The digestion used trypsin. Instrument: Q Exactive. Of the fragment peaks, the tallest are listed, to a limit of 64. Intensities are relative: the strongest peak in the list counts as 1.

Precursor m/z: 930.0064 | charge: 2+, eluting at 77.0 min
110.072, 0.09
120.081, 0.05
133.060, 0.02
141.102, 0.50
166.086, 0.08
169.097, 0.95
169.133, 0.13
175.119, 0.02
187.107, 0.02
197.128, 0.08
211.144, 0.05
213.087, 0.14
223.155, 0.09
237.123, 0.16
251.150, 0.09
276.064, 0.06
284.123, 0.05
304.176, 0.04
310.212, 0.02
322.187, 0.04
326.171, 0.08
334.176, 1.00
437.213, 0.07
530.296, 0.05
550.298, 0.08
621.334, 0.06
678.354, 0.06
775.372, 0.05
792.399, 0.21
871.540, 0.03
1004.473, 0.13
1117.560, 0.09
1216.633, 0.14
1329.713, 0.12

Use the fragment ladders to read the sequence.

The precursor's neutral mass is 1857.998 Da, given m/z 930.0064 and charge 2+.

Beginning at water plus a proton (19.018), read the y ions from the C-terminus:
y1 166.086: +147.068 = F
y2 237.123: +71.037 = A
y3 334.176: +97.053 = P
y5 530.296: +196.120 = a gap (could be P + V, in either order)
Remaining mass between the last y ion and MH+: 1328.71 = a gap that this step does not resolve

b fragments, read from the N-terminus, starting with one proton (1.007):
b2 251.150: +250.143 = a gap (could be H + L/I, in either order)
b3 322.187: +71.037 = A
b4 437.213: +115.026 = D
b5 550.298: +113.085 = L/I
b6 621.334: +71.036 = A
b7 678.354: +57.020 = G
b8 792.399: +114.045 = N
b10 1004.473: +212.074 = a gap (could be D + P, in either order)
b11 1117.560: +113.087 = L/I
b12 1216.633: +99.073 = V
b13 1329.713: +113.080 = L/I

These singly charged ions give only part of the sequence: [250.143]ADLAGN[212.074]LVL[196.120]PAF. Leu and Ile weigh the same, so both are written L.

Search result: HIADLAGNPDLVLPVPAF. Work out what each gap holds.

HI weighs 250.143, for the gap of 250.143.
PD weighs 212.080, for the gap of 212.074.
PV weighs 196.121, for the gap of 196.120.
The peptide's calculated mass is 1857.999 Da.

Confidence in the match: very high
Peaks accounted for: 166.086 y1 | 237.123 y2 | 334.176 y3 | 530.296 y5 | 251.150 b2 | 322.187 b3 | 437.213 b4 | 550.298 b5 | 621.334 b6 | 678.354 b7 | 792.399 b8 | 1004.473 b10 | 1117.560 b11 | 1216.633 b12 | 1329.713 b13 | 304.176 b3-H2O | 775.372 b8-NH3 | 223.155 a2 | 141.102 PA-CO internal | 169.097 PA internal | 169.133 PV-CO internal | 197.128 PV internal | 211.144 LP internal | 213.087 PD internal | 310.212 VLP internal | 326.171 PDL internal | 110.072 immonium H | 120.081 immonium F